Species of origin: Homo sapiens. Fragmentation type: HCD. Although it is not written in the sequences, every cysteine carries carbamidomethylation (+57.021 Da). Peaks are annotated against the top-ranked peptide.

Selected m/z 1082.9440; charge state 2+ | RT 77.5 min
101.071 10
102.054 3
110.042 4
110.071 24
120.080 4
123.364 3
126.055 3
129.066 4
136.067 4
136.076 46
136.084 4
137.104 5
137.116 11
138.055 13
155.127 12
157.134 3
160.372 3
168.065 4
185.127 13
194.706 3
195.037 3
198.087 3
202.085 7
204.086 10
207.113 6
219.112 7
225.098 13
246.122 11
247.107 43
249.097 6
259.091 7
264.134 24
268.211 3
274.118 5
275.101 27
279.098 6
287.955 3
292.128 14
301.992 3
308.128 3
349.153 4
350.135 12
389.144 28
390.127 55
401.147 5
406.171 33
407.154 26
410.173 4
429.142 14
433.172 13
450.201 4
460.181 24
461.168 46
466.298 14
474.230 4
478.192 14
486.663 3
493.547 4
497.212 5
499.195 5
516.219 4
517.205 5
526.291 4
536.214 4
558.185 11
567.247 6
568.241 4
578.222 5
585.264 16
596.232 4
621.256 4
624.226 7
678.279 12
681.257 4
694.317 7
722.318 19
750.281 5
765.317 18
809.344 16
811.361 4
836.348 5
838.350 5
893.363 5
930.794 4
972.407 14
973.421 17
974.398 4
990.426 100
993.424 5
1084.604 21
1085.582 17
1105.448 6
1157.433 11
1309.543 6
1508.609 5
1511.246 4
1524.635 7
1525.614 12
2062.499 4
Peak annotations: 406.17 = y3 +HSY, 621.26 = y5 +SQ, 678.28 = y6 +G, 765.32 = y7 +S, 836.35 = y8 +A, 893.36 = y9 +G, 990.43 = y10 +P, 1105.45 = y11 +D, 1309.54 = y13 +GF, 1524.64 = y16 +GSA, 292.13 = b2 +QY, 407.15 = b3 +D, 478.19 = b4 +A, 516.22 = y4-H2O, 517.21 = y4-NH3, 972.41 = y10-H2O, 274.12 = b2-H2O, 275.10 = b2-NH3, 389.14 = b3-H2O, 390.13 = b3-NH3, 460.18 = b4-H2O, 461.17 = b4-NH3, 624.23 = b5-NH3, 681.26 = b6-NH3, 1157.43 = b11-H2O, 101.07 = a1, 264.13 = a2, 129.07 = internal-AG, 225.10 = internal-HS, 279.10 = internal-YD, 350.14 = internal-YDA, 110.07 = immonium H, 120.08 = immonium F, 136.08 = immonium Y
Ranked matches:
1) QYDAYGSAGFDPGASGSQHSY [99%]
Modifications: none | Formula: C94H125N25O35 | Cleavages seen: 13 of 20 | Protein match: DnaJ homolog subfamily A member 3, mitochondrial (DNAJA3, Q96EY1) | Organism: Homo sapiens | Observed mass: 2163.873 Da | Residues the ladder does not order: Q1-Y2, G6-A8, G9-F10, S17-Q18, H19-Y21